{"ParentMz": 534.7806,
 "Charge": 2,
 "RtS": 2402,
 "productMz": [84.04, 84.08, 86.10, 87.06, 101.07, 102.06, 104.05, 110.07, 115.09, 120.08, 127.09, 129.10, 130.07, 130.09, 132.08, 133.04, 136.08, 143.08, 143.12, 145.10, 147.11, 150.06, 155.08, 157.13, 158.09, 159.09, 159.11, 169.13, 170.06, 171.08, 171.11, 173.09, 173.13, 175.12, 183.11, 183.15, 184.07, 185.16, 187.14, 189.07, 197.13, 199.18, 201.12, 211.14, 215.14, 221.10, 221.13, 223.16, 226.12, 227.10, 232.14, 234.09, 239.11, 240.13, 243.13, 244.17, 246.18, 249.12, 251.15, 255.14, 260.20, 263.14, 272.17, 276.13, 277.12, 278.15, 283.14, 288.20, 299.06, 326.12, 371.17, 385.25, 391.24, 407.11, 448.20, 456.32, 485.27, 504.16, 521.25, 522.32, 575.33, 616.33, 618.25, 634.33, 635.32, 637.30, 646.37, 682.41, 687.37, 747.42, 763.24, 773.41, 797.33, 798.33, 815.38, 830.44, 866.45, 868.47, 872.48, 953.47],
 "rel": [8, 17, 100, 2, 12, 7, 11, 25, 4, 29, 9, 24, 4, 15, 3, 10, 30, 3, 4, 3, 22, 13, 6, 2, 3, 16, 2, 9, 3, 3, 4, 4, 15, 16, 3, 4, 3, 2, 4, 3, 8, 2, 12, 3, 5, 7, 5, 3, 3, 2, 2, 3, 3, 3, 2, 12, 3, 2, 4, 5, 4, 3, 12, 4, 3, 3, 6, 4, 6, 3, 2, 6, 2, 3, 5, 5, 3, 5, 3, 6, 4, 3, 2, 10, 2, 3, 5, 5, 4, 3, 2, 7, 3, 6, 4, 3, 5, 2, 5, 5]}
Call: THGPQLLTAM
Estimated probability: 80%
Competing matches: other, 20%
Annotated peaks:
ion	m/z
y1	150.06
y2	221.10
y8	830.44
b2	239.11
b5	521.25
b6	634.33
b7	747.42
imm. Q-NH3	84.04
imm. L/I	86.10
imm. Q	101.07
imm. M	104.05
imm. H	110.07

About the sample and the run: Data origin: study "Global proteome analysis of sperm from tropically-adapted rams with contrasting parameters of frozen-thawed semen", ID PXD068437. The sample is from Ovis aries. The sample: strain: hair sheep. The proteins had been digested by trypsin. Measurements were performed with Q Exactive Plus as the instrument.